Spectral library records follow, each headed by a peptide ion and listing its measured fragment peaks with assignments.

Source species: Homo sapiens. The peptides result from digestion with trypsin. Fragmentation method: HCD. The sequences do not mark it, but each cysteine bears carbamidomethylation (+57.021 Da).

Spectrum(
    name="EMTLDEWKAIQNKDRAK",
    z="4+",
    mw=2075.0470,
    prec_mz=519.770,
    peaks={167.082: 1000, 187.144: 924, 143.118: 776, 534.619: (763, "y13^3"), 572.314: (637, "y14^3"), 801.926: (601, "y13^2 isotope"), 129.103: (582, "y1-H2O"), 801.425: (551, "y13^2"), 867.419: 550, 605.996: (485, "y15^3"), 171.113: 420, 722.345: 417, 316.187: 369, 338.169: 321, 679.390: (313, "y11^2"), 120.081: 267, 516.460: 246, 185.092: 245, 522.301: (240, "y9^2"), 299.062: 240, 159.092: (218, "imm(W)"), 586.350: (206, "y10^2"), 262.151: 198, 233.096: (193, "a2"), 215.139: 193, 490.273: 192, 501.242: 187, 694.351: 179, 743.911: (178, "y12^2"), 215.085: 175, 419.244: 164, 199.108: 160, 243.080: (160, "b2-H2O"), 411.208: 156, 175.119: 152, 272.160: 152, 528.948: 148, 753.375: 148, 510.763: 148, 101.071: (147, "imm(Q)"), 102.056: (147, "a1"), 104.053: (146, "imm(M)"), 599.993: 142, 185.165: 139, 344.128: (133, "b3-H2O"), 510.256: 132, 173.129: 132, 527.331: 129, 516.260: 128, 792.915: (121, "y13-NH3^2"), 453.263: (120, "y11^3"), 136.076: 112, 920.444: 110, 566.642: 107, 824.415: 106, 147.113: (106, "y1"), 489.279: (104, "y4"), 592.052: 101, 667.323: 96, 516.660: 96, 731.418: (95, "y6"), 849.409: 94, 169.134: 92, 201.124: (90, "y2-NH3")}
)
Conf.: 99%

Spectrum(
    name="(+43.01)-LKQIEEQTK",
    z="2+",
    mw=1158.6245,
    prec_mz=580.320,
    peaks={129.102: (1000, "a1"), 84.081: (315, "imm(K-NH3)"), 86.097: (261, "imm(L/I)"), 136.076: 234, 110.072: 215, 747.388: (130, "y6"), 175.119: 120, 147.112: (111, "y1"), 858.417: (104, "y7-NH3"), 242.186: 99, 113.071: 98, 141.066: 97, 634.305: (87, "y5"), 875.445: (81, "y7"), 237.124: 77, 120.081: 77, 130.086: (74, "y1-NH3"), 248.161: (73, "y2"), 101.071: (66, "imm(Q)"), 84.045: (61, "imm(E-H2O)"), 505.262: (58, "y4"), 502.276: (57, "y8^2"), 279.098: 54, 626.364: 51, 857.428: (49, "y7-H2O"), 240.134: 46, 195.087: 44, 102.056: (43, "imm(E)"), 359.194: (42, "y3-NH3"), 655.368: 39, 542.283: 38, 370.246: (36, "int. KQI"), 222.123: 34, 376.220: (34, "y3"), 268.166: (33, "b2-NH3"), 408.142: 31, 761.427: 31, 265.119: 31, 308.171: 31, 233.092: 29, 129.066: 29, 197.129: 27, 157.098: (21, "b1"), 687.364: 18, 500.239: (17, "int. QIEE"), 251.102: 17, 205.097: 17, 226.119: 17, 285.192: (17, "b2"), 127.087: 16, 559.316: 16, 126.055: 16, 197.165: 16, 739.453: 16, 214.155: 15, 754.430: 15, 405.222: 15, 240.097: 15, 184.108: 15, 421.252: 15, 830.456: 15, 558.286: 14, 358.208: (14, "y3-H2O"), 387.152: (14, "int. EEQ")}
)
Conf.: 99%